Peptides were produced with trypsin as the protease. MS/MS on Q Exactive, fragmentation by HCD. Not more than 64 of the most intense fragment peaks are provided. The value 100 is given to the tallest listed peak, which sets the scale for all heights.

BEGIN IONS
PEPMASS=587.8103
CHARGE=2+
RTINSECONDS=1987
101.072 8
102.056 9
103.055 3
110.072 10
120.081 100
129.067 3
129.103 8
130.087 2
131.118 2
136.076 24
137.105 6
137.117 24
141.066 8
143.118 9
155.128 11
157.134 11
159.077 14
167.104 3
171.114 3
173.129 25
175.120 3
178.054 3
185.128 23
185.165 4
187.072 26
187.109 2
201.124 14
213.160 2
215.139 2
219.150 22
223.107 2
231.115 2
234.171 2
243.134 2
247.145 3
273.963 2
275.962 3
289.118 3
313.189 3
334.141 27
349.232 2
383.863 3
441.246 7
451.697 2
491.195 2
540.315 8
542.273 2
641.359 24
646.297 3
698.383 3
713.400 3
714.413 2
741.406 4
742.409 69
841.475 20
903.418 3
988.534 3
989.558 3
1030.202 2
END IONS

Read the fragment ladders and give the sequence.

Precursor record: m/z 587.8103 | charge 2+ | neutral mass 1173.606 Da.

y fragments, read from the C-terminus, starting with one water and one proton (19.018):
y1 185.128: +166.110 = R(+10.01)
y2 313.189: +128.061 = Q
y3 441.246: +128.057 = Q
y4 540.315: +99.069 = V
y5 641.359: +101.044 = T
y6 742.409: +101.050 = T
y7 841.475: +99.066 = V
y8 988.534: +147.059 = F
Step from the final y ion to the whole peptide (MH+): 186.08 = a gap that may be W, or A + D, or E + G (this step gives no order)

b ions, from the N-terminus, starting at a proton (1.007):
b 187.072: +186.065 = a gap that may be W, or A + D, or E + G (this step gives no order)
b 334.141: +147.069 = F

Putting the steps together: (186.065 Da)FVTTVQQR[+10.0083]. This is not a full sequence.

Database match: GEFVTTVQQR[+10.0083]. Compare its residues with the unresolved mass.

GE accounts for the 186.065 gap (calc. 186.064).
Calculated mass 1173.602 Da; observed 1173.606 Da.

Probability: 99%
Ion assignments:
- 101.072: Q immonium
- 102.056: E immonium
- 120.081: F immonium
- 159.077: a2
- 173.129: internal VT-CO
- 185.128: y1
- 187.072: b2
- 201.124: internal VT
- 219.150: internal FV-CO
- 247.145: internal FV
- 313.189: y2
- 334.141: b3
- 441.246: y3
- 540.315: y4
- 641.359: y5
- 742.409: y6
- 841.475: y7
- 988.534: y8